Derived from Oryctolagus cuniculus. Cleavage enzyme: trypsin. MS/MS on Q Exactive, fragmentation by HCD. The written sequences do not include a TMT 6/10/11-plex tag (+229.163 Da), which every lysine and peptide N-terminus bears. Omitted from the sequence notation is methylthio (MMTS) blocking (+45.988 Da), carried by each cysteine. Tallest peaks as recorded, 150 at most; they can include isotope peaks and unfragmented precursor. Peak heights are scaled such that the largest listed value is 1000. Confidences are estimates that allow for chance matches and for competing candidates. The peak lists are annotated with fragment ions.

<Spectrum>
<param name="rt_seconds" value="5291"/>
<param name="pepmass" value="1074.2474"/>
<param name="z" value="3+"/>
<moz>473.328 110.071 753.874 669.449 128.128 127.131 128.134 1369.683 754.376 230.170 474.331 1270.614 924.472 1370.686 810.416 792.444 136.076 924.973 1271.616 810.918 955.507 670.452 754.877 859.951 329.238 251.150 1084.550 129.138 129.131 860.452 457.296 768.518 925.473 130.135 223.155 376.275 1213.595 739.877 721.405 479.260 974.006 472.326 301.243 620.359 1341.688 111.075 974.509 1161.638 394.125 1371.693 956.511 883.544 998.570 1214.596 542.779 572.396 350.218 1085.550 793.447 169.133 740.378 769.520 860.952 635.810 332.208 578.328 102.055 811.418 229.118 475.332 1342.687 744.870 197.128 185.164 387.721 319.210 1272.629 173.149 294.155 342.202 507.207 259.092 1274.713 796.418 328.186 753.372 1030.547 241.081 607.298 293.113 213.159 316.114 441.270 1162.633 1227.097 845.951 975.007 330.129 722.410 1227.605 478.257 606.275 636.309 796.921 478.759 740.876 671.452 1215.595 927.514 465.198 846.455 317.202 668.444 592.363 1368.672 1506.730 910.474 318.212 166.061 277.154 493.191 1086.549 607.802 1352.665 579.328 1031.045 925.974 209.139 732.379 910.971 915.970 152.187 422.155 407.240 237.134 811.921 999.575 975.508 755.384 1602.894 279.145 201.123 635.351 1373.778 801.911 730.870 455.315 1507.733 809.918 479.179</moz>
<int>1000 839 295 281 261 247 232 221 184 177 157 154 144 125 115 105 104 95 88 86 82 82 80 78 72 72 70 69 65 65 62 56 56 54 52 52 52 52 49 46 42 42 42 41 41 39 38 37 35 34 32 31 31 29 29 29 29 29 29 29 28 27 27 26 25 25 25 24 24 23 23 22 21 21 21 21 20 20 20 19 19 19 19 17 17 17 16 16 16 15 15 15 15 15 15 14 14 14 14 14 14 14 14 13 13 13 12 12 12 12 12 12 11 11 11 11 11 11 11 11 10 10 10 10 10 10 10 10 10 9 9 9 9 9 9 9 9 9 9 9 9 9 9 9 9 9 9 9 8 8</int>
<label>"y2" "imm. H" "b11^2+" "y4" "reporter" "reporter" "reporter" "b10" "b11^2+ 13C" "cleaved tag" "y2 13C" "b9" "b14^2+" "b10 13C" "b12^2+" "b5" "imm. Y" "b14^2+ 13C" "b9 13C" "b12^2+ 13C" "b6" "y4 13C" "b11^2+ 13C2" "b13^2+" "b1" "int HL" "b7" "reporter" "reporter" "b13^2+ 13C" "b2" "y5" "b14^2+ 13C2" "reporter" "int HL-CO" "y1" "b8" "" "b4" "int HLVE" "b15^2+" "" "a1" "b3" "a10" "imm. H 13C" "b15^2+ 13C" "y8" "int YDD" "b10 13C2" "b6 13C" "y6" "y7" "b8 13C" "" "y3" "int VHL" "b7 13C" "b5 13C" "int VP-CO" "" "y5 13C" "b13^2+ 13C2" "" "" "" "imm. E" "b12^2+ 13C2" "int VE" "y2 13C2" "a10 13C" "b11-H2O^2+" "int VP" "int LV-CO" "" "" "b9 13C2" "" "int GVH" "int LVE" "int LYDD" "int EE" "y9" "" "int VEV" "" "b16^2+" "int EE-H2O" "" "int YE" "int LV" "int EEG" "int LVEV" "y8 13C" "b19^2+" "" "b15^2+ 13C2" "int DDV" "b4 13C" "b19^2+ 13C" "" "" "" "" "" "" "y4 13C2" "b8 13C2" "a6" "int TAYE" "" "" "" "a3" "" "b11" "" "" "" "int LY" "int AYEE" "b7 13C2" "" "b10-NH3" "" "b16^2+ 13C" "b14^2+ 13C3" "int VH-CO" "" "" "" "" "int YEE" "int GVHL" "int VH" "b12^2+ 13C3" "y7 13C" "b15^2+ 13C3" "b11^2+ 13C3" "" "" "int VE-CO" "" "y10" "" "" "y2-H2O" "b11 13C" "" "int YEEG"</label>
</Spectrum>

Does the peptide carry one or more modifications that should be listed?
No, none.

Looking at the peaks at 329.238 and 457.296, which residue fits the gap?
Here the gap is 128.058, a match for glutamine (Q) with its residue mass of 128.059.

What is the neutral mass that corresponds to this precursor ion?
M = (m/z − 1.00728) × 3 = 3219.720 Da.

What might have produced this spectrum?
VQYTAYEEGVHLVEVLYDDVPVPK, 0.99

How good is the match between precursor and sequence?
Theory gives m/z 1074.2443; the error is then +2.9 ppm.